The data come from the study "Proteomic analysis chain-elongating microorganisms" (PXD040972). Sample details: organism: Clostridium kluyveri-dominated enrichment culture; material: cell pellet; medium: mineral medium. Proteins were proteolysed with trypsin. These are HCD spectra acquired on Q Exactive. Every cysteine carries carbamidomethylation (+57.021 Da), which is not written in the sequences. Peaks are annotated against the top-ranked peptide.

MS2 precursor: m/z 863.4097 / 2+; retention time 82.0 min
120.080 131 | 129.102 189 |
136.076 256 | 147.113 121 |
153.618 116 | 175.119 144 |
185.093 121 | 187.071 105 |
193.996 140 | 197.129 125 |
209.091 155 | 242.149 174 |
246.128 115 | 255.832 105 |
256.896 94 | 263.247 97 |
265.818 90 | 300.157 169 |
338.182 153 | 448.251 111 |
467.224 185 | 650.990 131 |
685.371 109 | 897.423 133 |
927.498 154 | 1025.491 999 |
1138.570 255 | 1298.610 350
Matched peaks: imm. Y 136.08; y1 175.12; b2 187.07; int IQ 242.15; b3 300.16; y2 338.18; y3 467.22; y7 897.42; y9 1025.49; y10 1138.57; y11 1298.61
Hits:
* GEIQCIGATTIDEYR: 0.99
Chemical formula: C72H116N20O27S | Calculated mass: 1724.8039 Da | Bonds covered: 9 of 14 | Order not shown by the fragments: G1-E2, G7-A8, T9-D12